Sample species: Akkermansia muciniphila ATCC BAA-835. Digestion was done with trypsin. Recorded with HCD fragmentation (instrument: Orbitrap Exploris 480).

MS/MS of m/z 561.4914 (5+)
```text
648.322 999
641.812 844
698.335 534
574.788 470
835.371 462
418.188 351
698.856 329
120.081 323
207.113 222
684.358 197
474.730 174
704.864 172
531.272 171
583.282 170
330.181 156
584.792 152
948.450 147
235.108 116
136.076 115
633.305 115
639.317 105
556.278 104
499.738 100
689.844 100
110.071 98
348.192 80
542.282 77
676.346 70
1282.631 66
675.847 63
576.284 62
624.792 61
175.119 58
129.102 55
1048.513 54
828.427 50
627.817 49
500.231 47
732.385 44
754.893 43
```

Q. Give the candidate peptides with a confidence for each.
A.
* AYKDRYSNLGNLLFSLLHDSSYAR: 99%

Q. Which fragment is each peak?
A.
y1	175.119
y5	583.282
y7	835.371
y7²⁺	418.188
y8	948.450
y8²⁺	474.730
y9²⁺	531.272
y10²⁺	574.788
y11²⁺	648.322
y12²⁺	704.864
b2	235.108
b8²⁺	499.738
b9²⁺	556.278
b10²⁺	584.792
b11²⁺	641.812
b13²⁺	754.893
b14²⁺	828.427
y11-H2O²⁺	639.317
b11-NH3²⁺	633.305
b12-NH3²⁺	689.844
a2	207.113
internal LFS-H2O	330.181
internal LFS	348.192
Imm-H	110.071
Imm-F	120.081
Imm-Y	136.076